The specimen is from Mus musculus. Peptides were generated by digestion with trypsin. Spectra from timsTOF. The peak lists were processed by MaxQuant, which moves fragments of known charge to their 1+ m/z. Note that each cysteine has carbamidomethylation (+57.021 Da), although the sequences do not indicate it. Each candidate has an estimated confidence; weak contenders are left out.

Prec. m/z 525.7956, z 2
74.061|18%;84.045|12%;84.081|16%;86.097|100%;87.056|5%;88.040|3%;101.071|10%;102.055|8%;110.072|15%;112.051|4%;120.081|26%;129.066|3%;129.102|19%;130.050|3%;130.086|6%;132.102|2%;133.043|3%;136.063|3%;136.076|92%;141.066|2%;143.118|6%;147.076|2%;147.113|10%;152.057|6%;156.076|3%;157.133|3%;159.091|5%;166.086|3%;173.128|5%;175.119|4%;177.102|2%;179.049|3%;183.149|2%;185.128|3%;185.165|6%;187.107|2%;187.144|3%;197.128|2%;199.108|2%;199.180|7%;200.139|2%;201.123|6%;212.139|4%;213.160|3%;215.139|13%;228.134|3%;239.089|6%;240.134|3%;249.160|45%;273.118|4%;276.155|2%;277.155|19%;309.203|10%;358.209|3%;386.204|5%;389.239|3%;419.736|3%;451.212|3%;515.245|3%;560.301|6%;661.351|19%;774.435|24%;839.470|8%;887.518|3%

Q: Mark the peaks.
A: {"y1": 147.113, "y2": 276.155, "y3": 389.239, "y5": 560.301, "y6": 661.351, "y7": 774.435, "y8": 887.518, "b2": 277.155, "y1-H2O": 129.102, "y1-NH3": 130.086, "a2": 249.160, "int(IT-CO)": 187.144, "int(IT-H2O)": 197.128, "int(NL-CO)": 200.139, "int(IT)": 215.139, "int(NL)": 228.134, "int(TGN)": 273.118, "int(ITGN)": 386.204, "Imm-T": 74.061, "Imm-E-H2O": 84.045, "Imm-K-NH3": 84.081, "Imm-L/I": 86.097, "Imm-N": 87.056, "Imm-E": 102.055, "Imm-Y": 136.076}

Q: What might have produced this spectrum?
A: YLITGNLEK
P(correct): 0.99

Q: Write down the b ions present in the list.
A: b2.

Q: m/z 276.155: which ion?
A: m/z 276.155, ion y2, the last 2 residues (EK), charge 1+.

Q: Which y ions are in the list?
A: y1, y2, y3, y5, y6, y7 and y8.

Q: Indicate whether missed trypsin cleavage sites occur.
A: No, none.